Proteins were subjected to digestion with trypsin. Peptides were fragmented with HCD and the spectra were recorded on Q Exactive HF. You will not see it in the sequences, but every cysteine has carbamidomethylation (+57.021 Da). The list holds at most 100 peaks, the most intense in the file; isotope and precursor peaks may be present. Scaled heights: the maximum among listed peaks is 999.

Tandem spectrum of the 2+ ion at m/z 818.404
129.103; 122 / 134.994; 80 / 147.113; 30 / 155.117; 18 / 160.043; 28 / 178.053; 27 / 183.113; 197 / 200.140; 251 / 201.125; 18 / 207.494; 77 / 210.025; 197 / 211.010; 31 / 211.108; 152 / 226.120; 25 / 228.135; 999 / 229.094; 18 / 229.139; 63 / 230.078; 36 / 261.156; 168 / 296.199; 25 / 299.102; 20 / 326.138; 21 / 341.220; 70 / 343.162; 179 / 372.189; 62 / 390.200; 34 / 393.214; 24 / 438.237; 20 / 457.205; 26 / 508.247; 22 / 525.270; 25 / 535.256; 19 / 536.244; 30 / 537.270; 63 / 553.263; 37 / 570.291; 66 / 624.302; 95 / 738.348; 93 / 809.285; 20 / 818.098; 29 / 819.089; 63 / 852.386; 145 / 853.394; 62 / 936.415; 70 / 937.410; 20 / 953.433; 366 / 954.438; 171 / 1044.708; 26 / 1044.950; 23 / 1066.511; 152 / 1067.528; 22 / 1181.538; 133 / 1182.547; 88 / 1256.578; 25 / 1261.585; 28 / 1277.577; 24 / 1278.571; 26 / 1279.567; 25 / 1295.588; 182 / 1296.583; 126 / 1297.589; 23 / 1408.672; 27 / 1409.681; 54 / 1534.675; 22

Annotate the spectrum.
147.113 y1, 261.156 y2, 390.200 y3, 537.270 y4, 624.302 y5, 738.348 y6, 852.386 y7, 953.433 y8, 1066.511 y9, 1181.538 y10, 1295.588 y11, 1408.672 y12, 228.135 b2, 341.220 b3, 570.291 b5, 129.103 y1-H2O, 372.189 y3-H2O, 936.415 y8-NH3, 1277.577 y11-H2O, 1278.571 y11-NH3, 211.108 b2-NH3, 438.237 b4-NH3, 553.263 b5-NH3, 200.140 a2, 229.094 int. NN, 230.078 int. ND, 343.162 int. IND, 457.205 int. NIND, 229.139 b2 13C, 853.394 y7 13C, 937.410 y8-NH3 13C, 954.438 y8 13C, 1182.547 y10 13C, 1279.567 y11-NH3 13C, 1296.583 y11 13C, 1297.589 y11 13C2

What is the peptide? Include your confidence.
* LNINDITNNSFENK 0.99

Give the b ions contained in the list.
b2, b3 and b5.

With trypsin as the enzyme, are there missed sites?
Zero missed sites.

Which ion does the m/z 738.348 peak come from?
At m/z 738.348 the ion is y6, which denotes the last 6 residues (NSFENK), charge 1+.

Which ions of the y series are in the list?
y1, y2, y3, y4, y5, y6, y7, y8, y9, y10, y11 and y12.